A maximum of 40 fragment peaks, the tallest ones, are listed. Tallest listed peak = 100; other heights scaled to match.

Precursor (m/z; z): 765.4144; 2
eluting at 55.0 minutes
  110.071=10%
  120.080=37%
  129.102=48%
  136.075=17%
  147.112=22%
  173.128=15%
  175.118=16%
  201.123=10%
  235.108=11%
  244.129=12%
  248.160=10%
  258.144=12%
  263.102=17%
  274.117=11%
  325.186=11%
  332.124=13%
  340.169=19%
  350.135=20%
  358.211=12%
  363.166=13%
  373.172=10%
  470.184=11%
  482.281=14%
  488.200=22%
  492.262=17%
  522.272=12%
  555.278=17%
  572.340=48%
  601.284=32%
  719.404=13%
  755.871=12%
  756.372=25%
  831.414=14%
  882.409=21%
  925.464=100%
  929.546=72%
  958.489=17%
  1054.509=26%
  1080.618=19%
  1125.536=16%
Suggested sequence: KDEDIPLFPVQTK
Match probability: 99%
Theoretical neutral mass: 1528.8137 Da | Measured neutral mass: 1528.814 Da | Residues the ladder does not order: K1-D2, P6-L7, P9-Q11
Fragment matches: 120.080 imm. F, 129.102 y1-H2O, 147.112 y1, 244.129 b2, 248.160 y2, 325.186 internal PVQ, 358.211 y3-H2O, 373.172 b3, 470.184 b4-H2O, 488.200 b4, 572.340 y5, 601.284 b5, 719.404 y6, 929.546 y8, 958.489 b8

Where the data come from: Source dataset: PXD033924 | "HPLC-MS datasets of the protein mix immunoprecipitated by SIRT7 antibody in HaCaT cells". The biological source of the sample is Homo sapiens. Experimental condition: strain: HaCaT; material: keratinocyte cell lysate; medium: DMEM with 10% fetal bovine serum. Protease: trypsin. The fragmentation method was HCD, and the measurements were made on Orbitrap Fusion.